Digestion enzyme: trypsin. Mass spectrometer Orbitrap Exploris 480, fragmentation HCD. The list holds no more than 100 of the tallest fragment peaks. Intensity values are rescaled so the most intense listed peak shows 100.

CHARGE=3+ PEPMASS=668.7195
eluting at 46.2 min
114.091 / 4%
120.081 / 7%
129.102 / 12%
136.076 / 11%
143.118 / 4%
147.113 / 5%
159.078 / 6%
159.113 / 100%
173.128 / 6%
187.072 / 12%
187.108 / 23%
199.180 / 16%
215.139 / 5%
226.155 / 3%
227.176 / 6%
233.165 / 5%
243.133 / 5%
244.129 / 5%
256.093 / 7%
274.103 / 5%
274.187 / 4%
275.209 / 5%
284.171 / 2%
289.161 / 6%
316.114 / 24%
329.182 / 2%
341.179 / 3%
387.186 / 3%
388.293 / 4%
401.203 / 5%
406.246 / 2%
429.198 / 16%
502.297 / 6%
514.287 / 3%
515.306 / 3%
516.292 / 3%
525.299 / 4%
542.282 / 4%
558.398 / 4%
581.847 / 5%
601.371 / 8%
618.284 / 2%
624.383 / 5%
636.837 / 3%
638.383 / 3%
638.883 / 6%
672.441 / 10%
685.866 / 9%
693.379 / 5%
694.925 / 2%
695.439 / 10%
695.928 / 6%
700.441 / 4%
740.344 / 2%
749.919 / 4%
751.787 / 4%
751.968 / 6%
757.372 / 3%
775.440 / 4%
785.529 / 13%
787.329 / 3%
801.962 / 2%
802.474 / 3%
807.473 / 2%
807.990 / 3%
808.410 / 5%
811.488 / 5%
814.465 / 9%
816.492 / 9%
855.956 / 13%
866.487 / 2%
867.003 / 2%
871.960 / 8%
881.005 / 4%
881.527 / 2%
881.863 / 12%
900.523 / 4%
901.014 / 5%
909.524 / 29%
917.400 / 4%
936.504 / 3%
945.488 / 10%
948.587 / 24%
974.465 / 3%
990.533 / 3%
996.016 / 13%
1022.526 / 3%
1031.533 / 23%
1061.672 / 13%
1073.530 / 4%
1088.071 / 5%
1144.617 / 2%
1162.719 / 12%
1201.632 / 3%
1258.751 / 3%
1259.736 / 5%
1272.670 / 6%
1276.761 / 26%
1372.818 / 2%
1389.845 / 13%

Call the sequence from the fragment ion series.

Precursor m/z = 668.7195, charge = 3+, neutral mass = 2003.137 Da.

y-ion ladder, read starting at the C-terminus, from H2O plus a proton (19.018):
y1 147.113: +128.095 = K
y2 275.209: +128.096 = K
y3 388.293: +113.084 = L/I
y5 558.398: +170.105 = a gap that fits A + V, or G + L/I (order open)
y6 672.441: +114.043 = N
y7 785.529: +113.088 = L/I
y8 948.587: +163.058 = Y
y9 1061.672: +113.085 = L/I
y10 1162.719: +101.047 = T
y11 1276.761: +114.042 = N
y12 1389.845: +113.084 = L/I
Whole peptide (MH+) minus the last y ion: 614.30 = a gap, left open

Here is the b series, read from the N-terminus and starting from a proton (1.007):
b2 187.108: +186.101 = a gap that fits S + V (order open)
b3 244.129: +57.021 = G

Across the two ladders, b 244.129 to the complement of y 1389.845: 371.18 = a gap, left open

Combined: [186.101]G[371.18]LNTLYLN[170.105]LKK. These steps give only the mass of each gap. Each L may be isoleucine.

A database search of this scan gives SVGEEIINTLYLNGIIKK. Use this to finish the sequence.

186.101 Da is SV, whose residues add up to 186.100.
371.18 Da is EEI, whose residues add up to 371.169.
170.105 Da is GI, whose residues add up to 170.106.
Peptide mass: 2003.130 Da (calculated).

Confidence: 0.99
Peaks accounted for: [(129.102, "y1-H2O"), (136.076, "immonium Y"), (147.113, "y1"), (159.078, "int. GE-CO"), (159.113, "a2"), (187.072, "int. GE"), (187.108, "b2"), (215.139, "int. TL"), (243.133, "int. EI"), (244.129, "b3"), (275.209, "y2"), (316.114, "int. GEE"), (329.182, "int. INT"), (388.293, "y3"), (429.198, "int. GEEI"), (558.398, "y5"), (638.883, "y11²⁺"), (672.441, "y6"), (751.968, "y13²⁺"), (785.529, "y7"), (816.492, "y14²⁺"), (881.005, "y15²⁺"), (900.523, "y16-H2O²⁺"), (901.014, "y16-NH3²⁺"), (909.524, "y16²⁺"), (948.587, "y8"), (1061.672, "y9"), (1162.719, "y10"), (1258.751, "y11-H2O"), (1259.736, "y11-NH3"), (1276.761, "y11"), (1372.818, "y12-NH3"), (1389.845, "y12")]
Likely interfering peptide: IIDSAIATFDELIAKVNNKDVDNR (4+), giving b2 227.176, y2 289.161, y5 618.284, y8 974.465, y9 1073.530, y10 1201.632, y11 1272.670